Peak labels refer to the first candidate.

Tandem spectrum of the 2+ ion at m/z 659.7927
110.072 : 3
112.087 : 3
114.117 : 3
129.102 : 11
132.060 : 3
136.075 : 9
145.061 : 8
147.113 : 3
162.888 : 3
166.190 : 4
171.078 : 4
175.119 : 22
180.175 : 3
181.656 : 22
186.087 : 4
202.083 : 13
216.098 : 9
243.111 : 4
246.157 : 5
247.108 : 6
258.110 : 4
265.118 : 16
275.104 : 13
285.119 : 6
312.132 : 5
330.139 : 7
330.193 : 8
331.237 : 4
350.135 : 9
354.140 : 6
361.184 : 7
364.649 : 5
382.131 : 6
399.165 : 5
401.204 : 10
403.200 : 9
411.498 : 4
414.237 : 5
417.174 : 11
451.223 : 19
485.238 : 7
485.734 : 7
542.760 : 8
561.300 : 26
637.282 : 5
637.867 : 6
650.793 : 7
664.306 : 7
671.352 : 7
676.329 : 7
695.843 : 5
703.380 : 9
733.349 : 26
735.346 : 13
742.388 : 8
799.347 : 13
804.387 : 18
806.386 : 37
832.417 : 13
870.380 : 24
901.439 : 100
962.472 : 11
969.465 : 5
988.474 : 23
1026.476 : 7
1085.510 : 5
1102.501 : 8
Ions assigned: imm R-NH3 (112.087); imm Y (136.075); y1 (175.119); y2 (246.157); a2 (265.118); b2-H2O (275.104); b3 (350.135); parent-H2O^2 (650.793); y7-CH4SO (735.346); y7 (799.347); y8-CH4SO (806.386); y8 (870.380); y10-CH4SO (962.472); y9 (969.465); y10 (1026.476)
Best match: EYGVAAM(ox)M(ox)TSAR [0.99]
Modifications: oxidation on M7 and oxidation on M8 | Monoisotopic mass: 1317.5693 Da | Mass error: +1.2 ppm | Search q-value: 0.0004 | Taxon: Mycobacterium tuberculosis | Measured neutral mass: 1317.571 Da | Stretches of unproven order: E1-Y2, A6-S10
Another precursor seems to contribute: SGANSPAGDSLADR (2+, m/z 659.31): b2 (145.061); b3 (216.098); y3 (361.184); b5 (417.174); y5 (561.300); y6 (676.329); y7 (733.349); y8 (804.387); y9 (901.439); y10 (988.474)

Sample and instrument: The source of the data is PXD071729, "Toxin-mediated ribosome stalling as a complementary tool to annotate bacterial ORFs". The analysed material came from Mycobacterium tuberculosis H37Rv. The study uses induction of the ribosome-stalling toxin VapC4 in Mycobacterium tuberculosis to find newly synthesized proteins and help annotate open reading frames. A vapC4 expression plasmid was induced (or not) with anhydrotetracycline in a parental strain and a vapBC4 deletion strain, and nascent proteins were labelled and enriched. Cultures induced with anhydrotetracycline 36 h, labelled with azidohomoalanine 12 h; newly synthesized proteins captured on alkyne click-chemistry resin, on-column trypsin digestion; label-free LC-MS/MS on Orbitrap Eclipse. Proteins were proteolysed with trypsin. Mass spectrometer used: Orbitrap Eclipse.